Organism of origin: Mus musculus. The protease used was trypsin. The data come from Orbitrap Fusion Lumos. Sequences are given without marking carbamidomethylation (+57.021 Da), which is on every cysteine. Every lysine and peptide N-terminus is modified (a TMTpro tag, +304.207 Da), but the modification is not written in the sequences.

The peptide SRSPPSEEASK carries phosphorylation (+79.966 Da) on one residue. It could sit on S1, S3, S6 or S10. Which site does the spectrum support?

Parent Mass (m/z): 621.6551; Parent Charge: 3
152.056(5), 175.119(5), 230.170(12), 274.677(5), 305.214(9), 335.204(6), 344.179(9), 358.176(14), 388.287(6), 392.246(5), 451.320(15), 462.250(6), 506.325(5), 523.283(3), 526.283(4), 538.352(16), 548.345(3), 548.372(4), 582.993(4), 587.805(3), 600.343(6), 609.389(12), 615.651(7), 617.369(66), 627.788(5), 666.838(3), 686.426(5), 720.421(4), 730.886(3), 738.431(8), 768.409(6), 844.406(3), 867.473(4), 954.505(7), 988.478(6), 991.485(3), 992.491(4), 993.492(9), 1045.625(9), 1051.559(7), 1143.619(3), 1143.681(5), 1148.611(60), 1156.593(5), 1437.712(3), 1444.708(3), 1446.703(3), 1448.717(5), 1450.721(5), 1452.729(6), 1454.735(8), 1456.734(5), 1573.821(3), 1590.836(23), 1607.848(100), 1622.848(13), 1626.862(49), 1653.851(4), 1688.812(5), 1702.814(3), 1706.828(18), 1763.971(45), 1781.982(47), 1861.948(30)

The location is S3: SRS[Phospho]PPSEEASK. On the basis of b2²⁺ at 274.677, b1 at 392.246 and b2 at 548.345, the site that fits is S3, not S1. Checked against b3²⁺ at 358.176, y7 at 1051.559 and y8 at 1148.611: S3 fits, no fit for S6. Placement on S3 fits b3²⁺ at 358.176, y2 at 538.352 and y8 at 1148.611; placement on S10 does not.

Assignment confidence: 99%
Fragment annotation: 274.677 is b2²⁺ | 305.214 is tag ion | 358.176 is b3²⁺ | 392.246 is b1 | 451.320 is y1 | 526.283 is y7²⁺ | 538.352 is y2 | 548.345 is b2 | 609.389 is y3 | 615.651 is prec-H2O³⁺ | 617.369 is b3-H3PO4 | 627.788 is b8²⁺ | 720.421 is y4-H2O | 738.431 is y4 | 867.473 is y5 | 954.505 is y6 | 1051.559 is y7 | 1148.611 is y8 | 1156.593 is b8-H3PO4